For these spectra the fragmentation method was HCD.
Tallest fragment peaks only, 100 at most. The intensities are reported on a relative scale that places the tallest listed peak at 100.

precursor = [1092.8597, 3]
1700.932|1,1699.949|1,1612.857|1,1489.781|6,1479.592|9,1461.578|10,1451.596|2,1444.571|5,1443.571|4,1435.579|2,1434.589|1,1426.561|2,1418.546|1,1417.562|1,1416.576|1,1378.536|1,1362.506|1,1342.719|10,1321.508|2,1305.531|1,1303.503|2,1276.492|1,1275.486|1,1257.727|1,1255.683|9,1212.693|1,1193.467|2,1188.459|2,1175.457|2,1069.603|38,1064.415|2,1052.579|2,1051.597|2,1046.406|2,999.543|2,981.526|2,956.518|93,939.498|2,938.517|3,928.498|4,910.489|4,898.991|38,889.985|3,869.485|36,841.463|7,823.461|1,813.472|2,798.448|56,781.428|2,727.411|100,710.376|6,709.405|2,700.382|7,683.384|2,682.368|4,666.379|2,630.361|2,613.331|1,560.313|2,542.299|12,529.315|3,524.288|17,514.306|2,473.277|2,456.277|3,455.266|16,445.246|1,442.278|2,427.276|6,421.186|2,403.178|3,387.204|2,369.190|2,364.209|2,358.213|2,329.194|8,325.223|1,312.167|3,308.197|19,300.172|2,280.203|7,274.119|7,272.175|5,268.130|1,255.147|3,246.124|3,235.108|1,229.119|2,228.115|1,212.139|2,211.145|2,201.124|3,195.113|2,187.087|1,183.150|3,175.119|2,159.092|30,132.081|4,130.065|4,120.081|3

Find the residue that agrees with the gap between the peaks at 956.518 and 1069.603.
The interval measures 113.085 and matches leucine or isoleucine (L/I), residue mass 113.084.

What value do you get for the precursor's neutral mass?
3275.557 Da, found by subtracting 1.00728 from the m/z and multiplying the difference by 3.

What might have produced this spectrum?
LTC(+57.02)SVSWAC(+57.02)EQGTPPIFSWLSAAPTSLGPR
Confidence: very likely, 90%
Next best: none

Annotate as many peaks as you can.
175.119: y1, 272.175: y2, 329.194: y3, 442.278: y4, 529.315: y5, 630.361: y6, 727.411: y7, 364.209: y7(2+), 798.448: y8, 869.485: y9, 956.518: y10, 1069.603: y11, 1255.683: y12, 1342.719: y13, 1489.781: y14, 898.991: y17(2+), 255.147: y2-NH3, 312.167: y3-NH3, 613.331: y6-NH3, 709.405: y7-H2O, 781.428: y8-NH3, 939.498: y10-NH3, 1051.597: y11-H2O, 1052.579: y11-NH3, 841.463: y16-H2O(2+), 889.985: y17-H2O(2+), 1305.531: b11-NH3, 183.150: internal PI-CO, 195.113: internal PP, 201.124: internal LS, 211.145: internal PI, 235.108: internal FS, 246.124: internal SW-CO, 274.119: internal SW, 300.172: internal WL, 308.197: internal PPI, 358.213: internal PIF, 369.190: internal SWL-H2O, 387.204: internal SWL, 403.178: internal FSW-H2O, 421.186: internal FSW, 445.246: internal PIFS, 455.266: internal PPIF, 542.299: internal PPIFS, 120.081: imm F, 159.092: imm W

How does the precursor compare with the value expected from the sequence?
Calc. m/z 1092.8654, error -5.2 ppm.